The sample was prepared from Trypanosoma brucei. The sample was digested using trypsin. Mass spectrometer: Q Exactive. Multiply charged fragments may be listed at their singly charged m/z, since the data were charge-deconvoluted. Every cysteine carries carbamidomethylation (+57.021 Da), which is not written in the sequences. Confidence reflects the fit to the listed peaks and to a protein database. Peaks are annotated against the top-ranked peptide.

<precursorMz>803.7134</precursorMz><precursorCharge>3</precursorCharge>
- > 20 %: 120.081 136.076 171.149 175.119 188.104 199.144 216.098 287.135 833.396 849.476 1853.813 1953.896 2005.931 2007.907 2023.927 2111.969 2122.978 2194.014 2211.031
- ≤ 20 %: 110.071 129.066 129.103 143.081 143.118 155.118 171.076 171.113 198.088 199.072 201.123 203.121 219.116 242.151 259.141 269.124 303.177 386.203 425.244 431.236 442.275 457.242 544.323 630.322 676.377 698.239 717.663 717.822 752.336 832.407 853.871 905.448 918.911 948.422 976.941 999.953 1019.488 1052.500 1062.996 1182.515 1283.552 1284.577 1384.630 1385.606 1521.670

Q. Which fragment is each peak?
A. 175.12 y1+, 303.18 y2+, 431.24 y3+, 544.32 y4+, 833.40 y6+, 948.42 y7+, 1182.52 y9+, 1283.55 y10+, 1384.63 y11+, 1521.67 y12+, 853.87 y14++, 1853.81 y15+, 976.94 y16++, 2023.93 y17+, 2122.98 y18+, 2194.01 y19+, 216.10 b2+, 287.14 b3+, 386.20 b4+, 457.24 b5+, 752.34 y12-H2O++, 918.91 y15-NH3++, 2005.93 y17-H2O+, 198.09 b2-H2O+, 199.07 b2-NH3+, 269.12 b3-H2O+, 188.10 a2+, 259.14 a3+, 143.12 int AV-CO, 171.11 int AV, 242.15 int LQ, 110.07 Imm-H, 120.08 Imm-F

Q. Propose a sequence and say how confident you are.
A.
#1 NTAVAVFANHTTSFDCELQQR	near certain, 99%

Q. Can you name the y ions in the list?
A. y1, y2, y3, y4, y6, y7, y9, y10, y11, y12, y14, y15, y16, y17, y18 and y19.

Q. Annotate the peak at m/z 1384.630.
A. mz=1384.630; ion=y11+; description=the last 11 residues (TTSFDCELQQR), charge 1+